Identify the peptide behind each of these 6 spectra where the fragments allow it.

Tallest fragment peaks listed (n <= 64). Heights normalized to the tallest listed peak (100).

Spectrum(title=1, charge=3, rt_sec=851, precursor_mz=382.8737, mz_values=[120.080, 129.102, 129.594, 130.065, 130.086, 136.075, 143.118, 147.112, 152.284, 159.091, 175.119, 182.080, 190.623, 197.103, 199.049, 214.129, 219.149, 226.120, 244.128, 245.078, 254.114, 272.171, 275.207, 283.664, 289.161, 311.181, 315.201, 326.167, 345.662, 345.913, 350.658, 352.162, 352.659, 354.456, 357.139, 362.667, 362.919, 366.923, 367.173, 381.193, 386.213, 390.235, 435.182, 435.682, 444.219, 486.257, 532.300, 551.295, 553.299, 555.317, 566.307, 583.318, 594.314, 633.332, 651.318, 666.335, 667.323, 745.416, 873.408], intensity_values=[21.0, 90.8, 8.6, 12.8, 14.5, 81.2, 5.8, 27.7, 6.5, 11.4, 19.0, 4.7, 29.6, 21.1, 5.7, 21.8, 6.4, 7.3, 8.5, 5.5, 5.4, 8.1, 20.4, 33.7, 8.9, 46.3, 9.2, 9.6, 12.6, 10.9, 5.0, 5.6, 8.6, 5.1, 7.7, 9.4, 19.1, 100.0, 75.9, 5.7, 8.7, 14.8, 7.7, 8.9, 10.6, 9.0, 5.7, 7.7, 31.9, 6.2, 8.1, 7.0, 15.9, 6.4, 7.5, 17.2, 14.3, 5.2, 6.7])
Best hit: GRPPWYDKK - 95%
Molecular formula: C54H79N15O13 | Precursor mass error: +1.0 ppm | Backbone bonds with an ion: 6 of 8 | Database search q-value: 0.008 | From protein: Uridine kinase (CELE_F19B6.1, H2L2A8) | Position in protein: 103-111
Fragment matches: 147.112 -> y(1) | 275.207 -> y(2) | 390.235 -> y(3) | 553.299 -> y(4) | 214.129 -> b(2) | 311.181 -> b(3) | 594.314 -> b(5) | 129.102 -> y(1)-H2O | 130.086 -> y(1)-NH3 | 129.594 -> y(2)-NH3 2+ | 197.103 -> b(2)-NH3 | 381.193 -> int PPW | 136.075 -> Imm-Y | 159.091 -> Imm-W

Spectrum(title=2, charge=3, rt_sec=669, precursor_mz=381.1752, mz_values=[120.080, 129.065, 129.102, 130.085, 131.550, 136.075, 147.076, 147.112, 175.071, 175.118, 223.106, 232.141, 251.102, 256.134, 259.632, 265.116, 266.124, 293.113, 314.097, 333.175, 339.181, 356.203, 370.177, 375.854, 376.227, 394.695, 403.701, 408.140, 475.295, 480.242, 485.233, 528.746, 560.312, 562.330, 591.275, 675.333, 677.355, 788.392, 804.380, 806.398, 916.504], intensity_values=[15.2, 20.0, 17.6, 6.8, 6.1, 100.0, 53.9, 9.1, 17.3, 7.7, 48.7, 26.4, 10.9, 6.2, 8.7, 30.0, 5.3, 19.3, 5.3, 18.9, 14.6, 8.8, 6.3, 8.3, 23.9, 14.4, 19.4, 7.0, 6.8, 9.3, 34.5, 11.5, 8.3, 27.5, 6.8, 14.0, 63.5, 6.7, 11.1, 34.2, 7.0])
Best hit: not identified

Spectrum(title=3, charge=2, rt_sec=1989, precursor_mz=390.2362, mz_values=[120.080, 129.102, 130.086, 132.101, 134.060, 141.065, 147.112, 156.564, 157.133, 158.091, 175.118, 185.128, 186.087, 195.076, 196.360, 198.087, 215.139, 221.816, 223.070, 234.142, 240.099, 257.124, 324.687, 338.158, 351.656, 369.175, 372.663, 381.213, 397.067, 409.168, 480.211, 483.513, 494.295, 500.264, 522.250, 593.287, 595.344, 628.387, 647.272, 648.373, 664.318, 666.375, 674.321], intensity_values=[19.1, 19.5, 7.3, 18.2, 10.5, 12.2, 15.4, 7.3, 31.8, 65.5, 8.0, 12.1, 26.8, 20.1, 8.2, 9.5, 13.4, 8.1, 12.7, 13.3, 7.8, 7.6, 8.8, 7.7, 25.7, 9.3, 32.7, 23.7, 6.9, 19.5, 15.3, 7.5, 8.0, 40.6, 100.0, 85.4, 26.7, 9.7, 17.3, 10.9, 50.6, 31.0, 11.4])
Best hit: LATIFSK - 95%
Molecular formula: C37H62N8O10 | Precursor mass error: -1.3 ppm | Backbone bonds with an ion: 6 of 6 | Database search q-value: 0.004 | From protein: AAA+ ATPase domain-containing protein (CELE_Y53F4B.9, Q9NAC1) | Position in protein: 563-569
Fragment matches: 147.112 -> y(1) | 234.142 -> y(2) | 381.213 -> y(3) | 494.295 -> y(4) | 595.344 -> y(5) | 666.375 -> y(6) | 185.128 -> b(2) | 129.102 -> y(1)-H2O | 130.086 -> y(1)-NH3 | 648.373 -> y(6)-H2O | 324.687 -> y(6)-H2O 2+ | 157.133 -> a(2) | 120.080 -> Imm-F

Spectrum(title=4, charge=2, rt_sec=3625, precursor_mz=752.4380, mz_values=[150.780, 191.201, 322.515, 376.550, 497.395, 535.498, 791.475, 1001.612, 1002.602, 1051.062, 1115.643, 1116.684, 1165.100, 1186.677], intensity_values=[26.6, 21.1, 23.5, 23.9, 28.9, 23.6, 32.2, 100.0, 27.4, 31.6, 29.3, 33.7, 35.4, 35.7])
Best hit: FGIANPIYINIIR - 90%
Molecular formula: C72H114N18O17 | Precursor mass error: +0.3 ppm | Backbone bonds with an ion: 4 of 12 | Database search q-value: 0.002 | From protein: Heparan sulfate 2-O-sulfotransferase hst-2 (hst-2, O17645) | Position in protein: 118-130
Fragment matches: 791.475 -> y(6) | 1001.612 -> y(8) | 1115.643 -> y(9) | 1186.677 -> y(10)

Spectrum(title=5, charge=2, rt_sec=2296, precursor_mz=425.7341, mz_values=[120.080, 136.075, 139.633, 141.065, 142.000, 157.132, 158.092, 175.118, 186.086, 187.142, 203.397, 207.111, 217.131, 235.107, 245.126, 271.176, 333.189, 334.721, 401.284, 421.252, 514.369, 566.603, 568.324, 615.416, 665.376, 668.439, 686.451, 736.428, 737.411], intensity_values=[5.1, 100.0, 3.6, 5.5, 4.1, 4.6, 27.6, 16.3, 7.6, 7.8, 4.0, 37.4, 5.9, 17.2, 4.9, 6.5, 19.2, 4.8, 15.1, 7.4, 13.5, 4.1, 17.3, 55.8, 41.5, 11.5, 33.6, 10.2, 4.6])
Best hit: NAPFVFR - 90%
Molecular formula: C41H59N11O9 | Precursor mass error: +4.6 ppm | Backbone bonds with an ion: 5 of 6 | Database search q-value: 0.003 | From protein: peptidylprolyl isomerase (fkb-4, Q23338) | Position in protein: 190-196
Fragment matches: 175.118 -> y(1) | 421.252 -> y(3) | 568.324 -> y(4) | 665.376 -> y(5) | 333.189 -> y(5) 2+ | 736.428 -> y(6) | 186.086 -> b(2) | 158.092 -> a(2) | 120.080 -> Imm-F

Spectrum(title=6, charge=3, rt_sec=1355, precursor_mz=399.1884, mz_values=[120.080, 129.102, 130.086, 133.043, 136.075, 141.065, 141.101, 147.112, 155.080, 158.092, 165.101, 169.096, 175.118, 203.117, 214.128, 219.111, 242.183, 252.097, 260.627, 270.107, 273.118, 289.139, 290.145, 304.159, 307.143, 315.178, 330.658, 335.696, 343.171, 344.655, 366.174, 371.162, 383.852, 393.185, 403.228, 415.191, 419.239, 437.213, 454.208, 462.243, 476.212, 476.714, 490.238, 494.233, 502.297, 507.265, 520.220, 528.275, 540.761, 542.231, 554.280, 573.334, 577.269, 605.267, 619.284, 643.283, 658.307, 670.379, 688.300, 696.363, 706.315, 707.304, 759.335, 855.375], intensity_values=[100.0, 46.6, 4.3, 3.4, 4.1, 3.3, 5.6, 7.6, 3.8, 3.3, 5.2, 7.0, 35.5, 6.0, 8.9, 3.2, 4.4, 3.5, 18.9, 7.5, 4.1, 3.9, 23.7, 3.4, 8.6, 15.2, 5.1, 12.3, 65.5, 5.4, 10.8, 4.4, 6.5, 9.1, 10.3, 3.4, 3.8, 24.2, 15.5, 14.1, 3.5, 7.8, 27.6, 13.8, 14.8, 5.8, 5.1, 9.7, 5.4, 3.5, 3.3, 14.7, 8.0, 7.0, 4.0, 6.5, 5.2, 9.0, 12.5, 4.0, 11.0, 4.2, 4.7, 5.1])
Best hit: unknown

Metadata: Source species: Caenorhabditis elegans. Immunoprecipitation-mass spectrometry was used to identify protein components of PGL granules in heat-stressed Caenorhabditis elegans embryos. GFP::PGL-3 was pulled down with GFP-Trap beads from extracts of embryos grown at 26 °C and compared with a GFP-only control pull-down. Recorded for this sample: material: embryos; treatment: heat stress (26 °C); extract: GFP-Trap immunoprecipitation. Proteins were subjected to digestion with trypsin. These are HCD spectra acquired on Orbitrap Exploris 480.